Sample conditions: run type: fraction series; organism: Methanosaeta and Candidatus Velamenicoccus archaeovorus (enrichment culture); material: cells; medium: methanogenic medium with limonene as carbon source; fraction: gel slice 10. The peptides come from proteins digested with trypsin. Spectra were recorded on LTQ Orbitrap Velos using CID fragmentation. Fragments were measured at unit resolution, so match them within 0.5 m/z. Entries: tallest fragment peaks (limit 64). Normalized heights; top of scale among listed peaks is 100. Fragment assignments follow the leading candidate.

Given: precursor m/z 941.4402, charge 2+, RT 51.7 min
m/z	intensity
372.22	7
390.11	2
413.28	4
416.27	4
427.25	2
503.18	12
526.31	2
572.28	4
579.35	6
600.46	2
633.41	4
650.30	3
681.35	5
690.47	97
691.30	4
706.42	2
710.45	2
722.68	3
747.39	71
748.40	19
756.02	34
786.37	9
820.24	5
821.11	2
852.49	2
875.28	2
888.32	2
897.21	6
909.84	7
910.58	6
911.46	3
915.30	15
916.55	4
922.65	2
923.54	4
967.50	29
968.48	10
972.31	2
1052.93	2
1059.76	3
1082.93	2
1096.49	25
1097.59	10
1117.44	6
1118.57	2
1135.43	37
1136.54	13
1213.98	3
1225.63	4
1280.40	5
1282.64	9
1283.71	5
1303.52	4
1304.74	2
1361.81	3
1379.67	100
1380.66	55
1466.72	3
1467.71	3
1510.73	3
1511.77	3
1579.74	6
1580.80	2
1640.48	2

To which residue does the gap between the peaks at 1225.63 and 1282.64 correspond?
The gap equals 57.01 and corresponds to glycine (G), which has a residue mass of 57.02.

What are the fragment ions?
416.27 y4, 579.35 y5, 650.30 y6, 747.39 y7, 910.58 y8, 967.50 y9, 1096.49 y10, 1225.63 y11, 1282.64 y12, 1379.67 y13, 690.47 y13 2+, 1510.73 y14, 756.02 y14 2+, 372.22 b3, 503.18 b4, 786.37 b7, 915.30 b8, 972.31 b9, 1135.43 b10, 1303.52 b12, 1466.72 b13, 1579.74 b14, 681.35 y13-H2O 2+, 1117.44 b10-H2O, 572.28 a5, 748.40 y7 iso1, 911.46 y8 iso1, 968.48 y9 iso1, 1097.59 y10 iso1, 1118.57 b10-H2O iso1, 1136.54 b10 iso1, 1283.71 y12 iso1, 1380.66 y13 iso1, 1467.71 b13 iso1, 1511.77 y14 iso1, 1580.80 b14 iso1

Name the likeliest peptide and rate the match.
LEEMPGEEGYPAYLGAR
Posterior probability: 99%

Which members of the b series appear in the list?
b3, b4, b7, b8, b9, b10, b12, b13 and b14.

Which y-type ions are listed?
y4, y5, y6, y7, y8, y9, y10, y11, y12, y13 and y14.

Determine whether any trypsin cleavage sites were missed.
None were missed.

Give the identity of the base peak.
The peak at m/z 1379.67 is assigned to y13, which represents the last 13 residues (PGEEGYPAYLGAR), charge 1+.